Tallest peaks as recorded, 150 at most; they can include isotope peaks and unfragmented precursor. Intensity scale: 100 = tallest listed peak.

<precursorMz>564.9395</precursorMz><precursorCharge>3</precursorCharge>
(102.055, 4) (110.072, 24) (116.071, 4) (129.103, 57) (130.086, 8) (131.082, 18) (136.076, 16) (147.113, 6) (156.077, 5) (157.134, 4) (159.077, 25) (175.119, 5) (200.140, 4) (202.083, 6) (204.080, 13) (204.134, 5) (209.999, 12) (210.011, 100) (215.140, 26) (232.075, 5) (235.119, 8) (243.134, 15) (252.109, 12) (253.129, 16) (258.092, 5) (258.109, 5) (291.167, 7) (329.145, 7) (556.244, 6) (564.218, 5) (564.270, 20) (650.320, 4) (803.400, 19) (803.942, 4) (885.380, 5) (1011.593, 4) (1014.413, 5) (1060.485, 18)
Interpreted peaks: 129.103 [y1-H2O]; 130.086 [y1-NH3]; 131.082 [a2]; 147.113 [y1]; 159.077 [b2]; 204.134 [y2]; 291.167 [y3]; 329.145 [b4-H2O]; 803.400 [y8]; 1060.485 [y10]
Candidate: TGSTSAKPC(+57.02)PAGTWSGK [0.90]
Modifications: carbamidomethylation on C9
Chemical formula: C71H113N21O25S
Calculated mass: 1691.7937 Da
Matched intensity: 33%
Measured neutral mass: 1691.797 Da
Stretches of unproven order: T1-G2, S3-K7, P8-C9, P10-W14

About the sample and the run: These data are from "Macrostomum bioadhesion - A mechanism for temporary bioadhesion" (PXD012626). Sample species: Macrostomum lignano. Sample conditions: strain: DV1; material: tail tissue; extract: deglycosylated. The proteins had been digested by trypsin. MS instrument: Q Exactive | fragmentation: HCD.